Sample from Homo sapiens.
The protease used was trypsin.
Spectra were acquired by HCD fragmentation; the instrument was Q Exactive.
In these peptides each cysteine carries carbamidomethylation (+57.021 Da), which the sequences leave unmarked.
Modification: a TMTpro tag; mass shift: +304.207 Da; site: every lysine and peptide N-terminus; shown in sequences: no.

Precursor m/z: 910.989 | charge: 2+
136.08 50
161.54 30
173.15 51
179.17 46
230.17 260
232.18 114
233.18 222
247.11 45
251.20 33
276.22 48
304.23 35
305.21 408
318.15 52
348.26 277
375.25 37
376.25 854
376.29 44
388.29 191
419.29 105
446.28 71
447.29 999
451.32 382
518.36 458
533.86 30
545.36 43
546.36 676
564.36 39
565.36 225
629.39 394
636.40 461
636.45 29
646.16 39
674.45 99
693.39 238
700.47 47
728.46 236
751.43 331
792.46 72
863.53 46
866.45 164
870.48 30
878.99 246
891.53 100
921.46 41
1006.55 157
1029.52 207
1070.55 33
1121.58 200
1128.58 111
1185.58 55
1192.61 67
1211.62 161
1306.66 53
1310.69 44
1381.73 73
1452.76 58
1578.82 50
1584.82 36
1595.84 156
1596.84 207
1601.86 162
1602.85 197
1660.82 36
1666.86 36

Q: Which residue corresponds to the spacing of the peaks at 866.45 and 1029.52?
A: The residue matching the gap of 163.07 is tyrosine (Y), residue mass 163.06.

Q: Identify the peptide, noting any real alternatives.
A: AAVM(ox)VYDDANK - 0.99

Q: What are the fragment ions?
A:
136.08 → imm. Y
247.11 → VM(ox) internal
305.21 → cleaved tag
318.15 → AVM(ox) internal
348.26 → a1
376.25 → b1
419.29 → a2
447.29 → b2
451.32 → y1
518.36 → a3
546.36 → b3
565.36 → y2
629.39 → b4-CH4SO
636.40 → y3
693.39 → b4
728.46 → b5-CH4SO
751.43 → y4
792.46 → b5
866.45 → y5
878.99 → parent-CH4SO²⁺
891.53 → b6-CH4SO
1006.55 → b7-CH4SO
1029.52 → y6
1070.55 → b7
1121.58 → b8-CH4SO
1128.58 → y7
1185.58 → b8
1192.61 → b9-CH4SO
1211.62 → y8-CH4SO
1306.66 → b10-CH4SO
1310.69 → y9-CH4SO
1381.73 → y10-CH4SO

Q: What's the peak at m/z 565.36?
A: The peak at m/z 565.36 is y2: the last 2 residues (NK), charge 1+.

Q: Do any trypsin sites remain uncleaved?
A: There are none.

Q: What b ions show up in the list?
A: b1, b2, b3, b4, b5, b7 and b8.